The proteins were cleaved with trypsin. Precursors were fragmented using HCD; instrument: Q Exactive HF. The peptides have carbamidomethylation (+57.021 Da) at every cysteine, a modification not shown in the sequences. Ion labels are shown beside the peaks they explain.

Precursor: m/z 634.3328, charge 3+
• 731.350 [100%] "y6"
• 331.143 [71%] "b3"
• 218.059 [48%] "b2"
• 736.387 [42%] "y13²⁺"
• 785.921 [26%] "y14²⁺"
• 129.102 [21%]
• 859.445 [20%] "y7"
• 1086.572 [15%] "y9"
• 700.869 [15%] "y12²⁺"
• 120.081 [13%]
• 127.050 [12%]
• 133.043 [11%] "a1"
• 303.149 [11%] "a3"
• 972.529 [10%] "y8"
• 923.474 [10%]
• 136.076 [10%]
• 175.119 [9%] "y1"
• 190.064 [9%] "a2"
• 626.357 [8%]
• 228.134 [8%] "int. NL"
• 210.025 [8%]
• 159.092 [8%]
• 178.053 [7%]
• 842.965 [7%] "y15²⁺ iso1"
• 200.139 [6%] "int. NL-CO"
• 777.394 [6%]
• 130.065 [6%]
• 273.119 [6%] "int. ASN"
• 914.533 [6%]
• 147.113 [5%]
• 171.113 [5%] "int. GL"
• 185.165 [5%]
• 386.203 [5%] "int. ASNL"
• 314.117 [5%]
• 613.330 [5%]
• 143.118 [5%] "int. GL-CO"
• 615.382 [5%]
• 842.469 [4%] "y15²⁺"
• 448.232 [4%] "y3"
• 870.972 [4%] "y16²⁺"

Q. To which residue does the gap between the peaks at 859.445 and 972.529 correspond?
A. Peak-to-peak difference 113.084; matches leucine or isoleucine (L/I), residue mass 113.084.

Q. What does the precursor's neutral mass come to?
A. First m/z − 1.00728, then × 3: 1899.977 Da.

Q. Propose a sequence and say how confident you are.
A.
* CGLVASNLNLKPGECLR (very strong, 99%)

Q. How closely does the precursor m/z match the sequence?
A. The theoretical value, m/z 634.3292, yields a relative error of +5.6 ppm.

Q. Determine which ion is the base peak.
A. The ion at m/z 731.350 is y6, corresponding to the last 6 residues (PGECLR), charge 1+.

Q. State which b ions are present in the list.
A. b2 and b3.

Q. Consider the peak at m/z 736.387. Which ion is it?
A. At m/z 736.387 the ion is y13²⁺, which denotes the last 13 residues (ASNLNLKPGECLR), charge 2+.